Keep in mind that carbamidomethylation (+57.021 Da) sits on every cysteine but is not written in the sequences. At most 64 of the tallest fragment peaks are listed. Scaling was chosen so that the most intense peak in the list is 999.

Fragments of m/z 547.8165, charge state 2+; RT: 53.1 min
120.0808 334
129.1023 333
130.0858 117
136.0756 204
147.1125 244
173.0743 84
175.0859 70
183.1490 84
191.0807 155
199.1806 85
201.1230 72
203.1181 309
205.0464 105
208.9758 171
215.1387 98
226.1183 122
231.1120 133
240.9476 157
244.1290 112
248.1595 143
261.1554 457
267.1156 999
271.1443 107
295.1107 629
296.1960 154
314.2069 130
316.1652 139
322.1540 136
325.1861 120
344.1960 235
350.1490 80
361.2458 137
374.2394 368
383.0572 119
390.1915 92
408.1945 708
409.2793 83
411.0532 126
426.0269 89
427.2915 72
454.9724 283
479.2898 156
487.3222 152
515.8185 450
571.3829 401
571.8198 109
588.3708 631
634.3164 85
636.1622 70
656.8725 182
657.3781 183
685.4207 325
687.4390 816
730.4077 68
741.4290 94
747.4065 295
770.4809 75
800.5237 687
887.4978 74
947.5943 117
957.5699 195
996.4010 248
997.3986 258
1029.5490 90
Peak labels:
| m/z | ion |
|---|---|
| 120.08 | imm. F |
| 129.10 | y1-H2O |
| 130.09 | y1-NH3 |
| 147.11 | y1 |
| 201.12 | int VT |
| 215.14 | int TI |
| 231.11 | b2-CH4SO |
| 244.13 | y2-NH3 |
| 261.16 | y2 |
| 267.12 | a2 |
| 295.11 | b2 |
| 296.20 | int LVT-H2O |
| 314.21 | int LVT |
| 344.20 | b3-CH4SO |
| 374.24 | y3 |
| 408.19 | b3 |
| 427.29 | int LVTI |
| 487.32 | y4 |
| 515.82 | parent-CH4SO++ |
| 588.37 | y5 |
| 687.44 | y6 |
| 770.48 | b7-CH4SO |
| 800.52 | y7 |
| 947.59 | y8 |
Best hit: M[+15.9949]FLVTILNK
Conf.: 0.99
Modifications: oxidation on M1
Monoisotopic mass: 1093.6206 Da
Precursor error: -1.9 ppm
Protein's organism: Homo sapiens
Measured neutral mass: 1093.618 Da

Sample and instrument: The biological source of the sample is Homo sapiens. Peptides were fragmented with HCD.